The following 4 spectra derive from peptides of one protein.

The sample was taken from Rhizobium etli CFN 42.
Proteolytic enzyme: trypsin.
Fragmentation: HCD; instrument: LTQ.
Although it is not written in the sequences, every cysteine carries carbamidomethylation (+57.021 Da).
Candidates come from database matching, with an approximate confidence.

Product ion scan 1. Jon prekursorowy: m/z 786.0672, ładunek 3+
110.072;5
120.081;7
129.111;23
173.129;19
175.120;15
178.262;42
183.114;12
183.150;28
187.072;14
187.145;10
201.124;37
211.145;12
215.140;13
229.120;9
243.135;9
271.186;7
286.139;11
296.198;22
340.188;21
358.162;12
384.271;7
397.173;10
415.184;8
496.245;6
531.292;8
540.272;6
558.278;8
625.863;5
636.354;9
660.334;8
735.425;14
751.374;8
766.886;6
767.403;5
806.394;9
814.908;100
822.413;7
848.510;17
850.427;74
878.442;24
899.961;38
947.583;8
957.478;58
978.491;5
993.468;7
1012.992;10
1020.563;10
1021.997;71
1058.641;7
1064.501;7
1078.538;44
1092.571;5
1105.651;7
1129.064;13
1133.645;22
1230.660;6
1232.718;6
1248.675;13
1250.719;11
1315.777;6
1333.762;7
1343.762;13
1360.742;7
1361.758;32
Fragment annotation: 814.908 is y14++, 850.427 is y15++, 1021.997 is y18++, 957.478 is y17++, 1078.538 is y19++, 899.961 is y16++, 201.124 is b2, 878.442 is y7, 296.198 is b3-H2O, 173.129 is a2, 175.120 is y1, 187.072 is int(AD), 1129.064 is y20++, 215.140 is int(TI), 183.114 is b2-H2O, 358.162 is int(IED), 286.139 is int(DVA), 187.145 is int(TI-CO), 1012.992 is y18-H2O++, 243.135 is int(IE), 806.394 is y14-NH3++, 229.120 is int(EV), 415.184 is int(EDVA), 558.278 is b5, 531.292 is y4, 660.334 is y5, 993.468 is y8, 120.081 is immonium F, 1064.501 is y9, 766.886 is b15-NH3++, 540.272 is b5-H2O
What it could be:
1. VTIEDVAPPRDVADAFEEVQR [99%]

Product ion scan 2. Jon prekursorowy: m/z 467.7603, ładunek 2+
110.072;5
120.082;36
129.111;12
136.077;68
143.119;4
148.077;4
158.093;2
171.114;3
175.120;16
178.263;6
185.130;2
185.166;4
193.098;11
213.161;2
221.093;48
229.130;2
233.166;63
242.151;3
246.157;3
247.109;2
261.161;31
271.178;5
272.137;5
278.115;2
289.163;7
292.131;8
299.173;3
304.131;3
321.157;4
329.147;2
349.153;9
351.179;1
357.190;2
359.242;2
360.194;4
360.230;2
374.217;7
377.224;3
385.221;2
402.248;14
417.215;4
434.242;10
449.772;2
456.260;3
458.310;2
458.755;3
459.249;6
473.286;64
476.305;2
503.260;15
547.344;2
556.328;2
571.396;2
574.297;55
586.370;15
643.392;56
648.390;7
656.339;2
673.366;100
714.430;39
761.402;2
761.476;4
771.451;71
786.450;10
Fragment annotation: 771.451 is y8, 136.077 is immonium Y, 473.286 is y4, 643.392 is y6, 221.093 is b2, 714.430 is y7, 175.120 is y1, 586.370 is y5, 402.248 is y3, 193.098 is a2, 349.153 is b4, 292.131 is b3, 289.163 is y2, 459.249 is parent-NH3++, 272.137 is y2-NH3, 143.119 is int(GI-CO), 321.157 is a4, 299.173 is int(AIN), 458.755 is parent-H2O++, 171.114 is int(GI), 242.151 is int(AGI), 456.260 is y4-NH3, 158.093 is y1-NH3, 385.221 is y3-NH3, 185.130 is int(IA)
What it could be:
1. YGAGIAINR [99%]
Another precursor seems to contribute: FLVAEQAR [z=2] - 246.157 is y2, 261.161 is b2, 360.230 is b3, 374.217 is y3, 503.260 is y4, 574.297 is y5, 673.366 is y6, 786.450 is y7

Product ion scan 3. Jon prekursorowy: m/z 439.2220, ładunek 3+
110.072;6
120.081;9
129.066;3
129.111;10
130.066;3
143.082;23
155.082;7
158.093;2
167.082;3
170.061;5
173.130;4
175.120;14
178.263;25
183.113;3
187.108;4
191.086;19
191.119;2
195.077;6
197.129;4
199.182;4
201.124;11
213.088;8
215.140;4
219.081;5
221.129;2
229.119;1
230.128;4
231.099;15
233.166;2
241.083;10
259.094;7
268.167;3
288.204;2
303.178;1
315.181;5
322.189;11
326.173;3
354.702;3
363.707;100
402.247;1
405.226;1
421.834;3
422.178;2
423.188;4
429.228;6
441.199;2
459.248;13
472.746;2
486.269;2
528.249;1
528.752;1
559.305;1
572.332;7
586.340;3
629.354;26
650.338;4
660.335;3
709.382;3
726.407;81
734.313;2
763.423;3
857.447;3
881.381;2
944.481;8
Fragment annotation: 363.707 is y6++, 726.407 is y6, 629.354 is y5, 191.086 is int(SM-CO), 231.099 is a2, 175.120 is y1, 459.248 is y3, 322.189 is y2, 201.124 is int(IS), 241.083 is b2-H2O, 120.081 is immonium F, 944.481 is y8, 572.332 is y4, 259.094 is b2, 155.082 is int(PG), 110.072 is immonium H, 429.228 is y7++, 219.081 is int(SM), 315.181 is y5++, 230.128 is y3++, 173.130 is int(IS-CO), 268.167 is int(PGL), 183.113 is int(IS-H2O), 857.447 is y7, 709.382 is y6-NH3, 472.746 is y8++, 441.199 is b4-H2O, 158.093 is y1-NH3, 405.226 is int(PGLH)
What it could be:
1. EEISMPGLHFR [99%]

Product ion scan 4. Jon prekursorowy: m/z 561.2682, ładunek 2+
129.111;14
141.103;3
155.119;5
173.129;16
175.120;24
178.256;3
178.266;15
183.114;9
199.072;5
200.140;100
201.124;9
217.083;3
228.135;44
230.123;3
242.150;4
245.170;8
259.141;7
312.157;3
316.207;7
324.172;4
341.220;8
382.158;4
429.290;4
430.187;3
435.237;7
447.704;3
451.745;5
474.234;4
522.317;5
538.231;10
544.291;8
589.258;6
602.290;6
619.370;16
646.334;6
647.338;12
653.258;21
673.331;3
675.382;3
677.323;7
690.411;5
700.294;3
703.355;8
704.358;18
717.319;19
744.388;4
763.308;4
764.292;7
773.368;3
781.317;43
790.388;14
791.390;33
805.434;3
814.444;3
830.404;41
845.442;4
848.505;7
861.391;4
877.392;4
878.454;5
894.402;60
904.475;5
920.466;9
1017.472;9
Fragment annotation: 200.140 is a2, 894.402 is y7, 228.135 is b2, 781.317 is y6, 830.404 is y7-CH4SO, 175.120 is y1, 653.258 is y5, 717.319 is y6-CH4SO, 538.231 is y4, 341.220 is b3, 764.292 is y6-NH3, 589.258 is y5-CH4SO, 199.072 is int(DT-H2O), 242.150 is int(IQ), 382.158 is y6-H2O++, 474.234 is y4-CH4SO, 763.308 is y6-H2O, 217.083 is int(DT), 447.704 is y7++
What it could be:
1. NIIQDTM[Oxidation]DR [99%]
Another precursor seems to contribute: SLDDAPPHIR [z=2] - 201.124 is b2, 522.317 is y4, 619.370 is y5, 690.411 is y6, 805.434 is y7, 920.466 is y8

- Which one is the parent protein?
  Protein HflK (hflK, Q2K6H0).

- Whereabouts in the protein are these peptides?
  EEISMPGLHFR (99-109), NIIQDTMDR (210-218), YGAGIAINR (219-227), VTIEDVAPPRDVADAFEEVQR (228-248).

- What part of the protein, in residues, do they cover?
  They account for 50 of the protein's 362 residues (14%).